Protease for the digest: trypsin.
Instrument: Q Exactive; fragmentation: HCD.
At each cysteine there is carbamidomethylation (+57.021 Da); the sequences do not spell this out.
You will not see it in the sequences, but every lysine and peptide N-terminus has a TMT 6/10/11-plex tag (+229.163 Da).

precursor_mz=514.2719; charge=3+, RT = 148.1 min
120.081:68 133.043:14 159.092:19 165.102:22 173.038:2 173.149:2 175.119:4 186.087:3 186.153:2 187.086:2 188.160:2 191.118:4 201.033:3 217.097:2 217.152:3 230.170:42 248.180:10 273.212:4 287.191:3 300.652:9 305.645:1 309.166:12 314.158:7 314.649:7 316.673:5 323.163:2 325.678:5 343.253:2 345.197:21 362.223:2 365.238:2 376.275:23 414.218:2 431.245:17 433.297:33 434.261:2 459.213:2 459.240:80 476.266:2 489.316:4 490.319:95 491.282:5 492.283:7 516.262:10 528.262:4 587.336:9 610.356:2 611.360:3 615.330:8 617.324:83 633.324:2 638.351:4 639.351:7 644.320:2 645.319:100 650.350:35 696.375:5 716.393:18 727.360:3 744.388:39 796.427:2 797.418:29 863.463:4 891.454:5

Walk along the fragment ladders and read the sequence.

The neutral mass is 1539.794 Da for the 3+ precursor at m/z 514.2719.

y ladder (C-terminus first), start = water + proton (19.018):
y1 376.275: +357.257 = K(+229.16)
y2 433.297: +57.022 = G
y3 490.319: +57.022 = G
y4 650.350: +160.031 = C(+57.02)
y5 797.418: +147.068 = F
From the last y ion to the intact peptide (MH+): 743.38 = a stretch of undetermined residues

b series (read from the N-terminus; start 1.007, a proton):
b1 345.197: +344.190 = D with the terminal +229.16
b2 459.240: +114.043 = N
b3 645.319: +186.079 = W
b4 744.388: +99.069 = V
b5 891.454: +147.066 = F

The peptide DNWVFCGGK is the match, with a theoretical mass of 1539.791 Da.

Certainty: almost certain
Labelled peaks: [(120.08, "immonium F"), (133.04, "immonium C(cam)"), (159.09, "immonium W"), (217.15, "y2(2+)"), (230.17, "tag ion"), (325.68, "y4(2+)"), (345.20, "b1"), (376.28, "y1"), (431.25, "a2"), (433.30, "y2"), (459.24, "b2"), (490.32, "y3"), (617.32, "a3"), (633.32, "y4-17"), (645.32, "b3"), (650.35, "y4"), (716.39, "a4"), (727.36, "b4-17"), (744.39, "b4"), (797.42, "y5"), (863.46, "a5"), (891.45, "b5")]